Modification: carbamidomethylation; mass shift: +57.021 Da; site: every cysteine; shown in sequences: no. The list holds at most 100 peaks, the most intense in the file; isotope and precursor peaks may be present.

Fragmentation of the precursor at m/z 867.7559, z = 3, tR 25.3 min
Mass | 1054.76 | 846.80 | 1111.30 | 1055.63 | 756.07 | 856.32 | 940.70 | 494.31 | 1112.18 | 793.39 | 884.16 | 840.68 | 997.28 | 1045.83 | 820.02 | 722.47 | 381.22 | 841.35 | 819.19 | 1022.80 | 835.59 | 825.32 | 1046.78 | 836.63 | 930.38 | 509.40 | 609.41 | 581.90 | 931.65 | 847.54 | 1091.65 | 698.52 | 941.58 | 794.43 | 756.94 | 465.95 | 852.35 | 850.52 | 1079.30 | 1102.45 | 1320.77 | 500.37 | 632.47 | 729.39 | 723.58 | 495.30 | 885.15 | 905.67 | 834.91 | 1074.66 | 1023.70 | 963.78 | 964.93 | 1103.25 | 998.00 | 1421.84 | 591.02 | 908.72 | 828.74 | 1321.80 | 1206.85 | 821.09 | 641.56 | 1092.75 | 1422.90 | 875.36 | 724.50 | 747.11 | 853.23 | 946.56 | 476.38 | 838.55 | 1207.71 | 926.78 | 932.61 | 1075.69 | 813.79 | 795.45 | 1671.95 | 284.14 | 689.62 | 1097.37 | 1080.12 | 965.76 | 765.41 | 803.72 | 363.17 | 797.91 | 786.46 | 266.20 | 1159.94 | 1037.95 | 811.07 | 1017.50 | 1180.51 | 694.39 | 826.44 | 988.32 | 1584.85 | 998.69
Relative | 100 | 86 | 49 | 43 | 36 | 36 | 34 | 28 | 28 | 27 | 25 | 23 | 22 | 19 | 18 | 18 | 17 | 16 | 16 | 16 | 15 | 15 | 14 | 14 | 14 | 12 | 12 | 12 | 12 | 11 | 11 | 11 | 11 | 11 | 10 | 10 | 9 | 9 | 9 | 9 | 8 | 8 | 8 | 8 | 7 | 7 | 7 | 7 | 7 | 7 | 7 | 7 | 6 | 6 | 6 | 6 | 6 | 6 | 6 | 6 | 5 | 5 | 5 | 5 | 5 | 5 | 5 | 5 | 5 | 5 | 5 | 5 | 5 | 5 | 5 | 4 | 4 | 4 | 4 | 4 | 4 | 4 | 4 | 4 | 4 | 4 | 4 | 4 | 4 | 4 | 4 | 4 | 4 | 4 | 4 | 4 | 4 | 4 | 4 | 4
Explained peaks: [(284.14, "y2"), (381.22, "y3"), (494.31, "y4"), (609.41, "y5"), (722.47, "y6"), (835.59, "y7"), (1091.65, "y9"), (1320.77, "y11"), (1421.84, "y12"), (1584.85, "y13"), (1671.95, "y14"), (694.39, "b6"), (793.39, "b7"), (930.38, "b8"), (1017.50, "b9"), (509.40, "b9^2"), (1180.51, "b10"), (698.52, "b12^2"), (756.07, "b13^2"), (820.02, "b14^2"), (884.16, "b15^2"), (940.70, "b16^2"), (997.28, "b17^2"), (1054.76, "b18^2"), (1111.30, "b19^2"), (266.20, "y2-18"), (476.38, "y4-18"), (946.56, "y8-17"), (1074.66, "y9-17"), (931.65, "b16-18^2"), (765.41, "a7"), (465.95, "b8^2 or b12^3"), (495.30, "y4 13C"), (723.58, "y6 13C"), (794.43, "b7 13C"), (1075.69, "y9-17 13C"), (1092.75, "y9 13C"), (1321.80, "y11 13C"), (1422.90, "y12 13C")]
Best hit: RGMM[+15.9949]TTVHSYTNDQQILDLPHK
Reliability: 55%
Alternatives: RGM[+15.9949]MTTVHSYTNDQQILDLPHK, 40%
Protein: Glyceraldehyde-3-phosphate dehydrogenase 1 (gapA, P09124)
Precursor neutral mass: 2600.246 Da

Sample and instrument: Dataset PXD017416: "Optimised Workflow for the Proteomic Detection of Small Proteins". Sample species: Bacillus subtilis subsp. subtilis str. 168. Experimental condition: strain: 168 trp+; material: cells (intracellular proteins); extract: Lys-C digest; method: LTQ Orbitrap Elite, CID. The experiment used CID for fragmentation. MS2 resolution: low (0.5 m/z tolerance).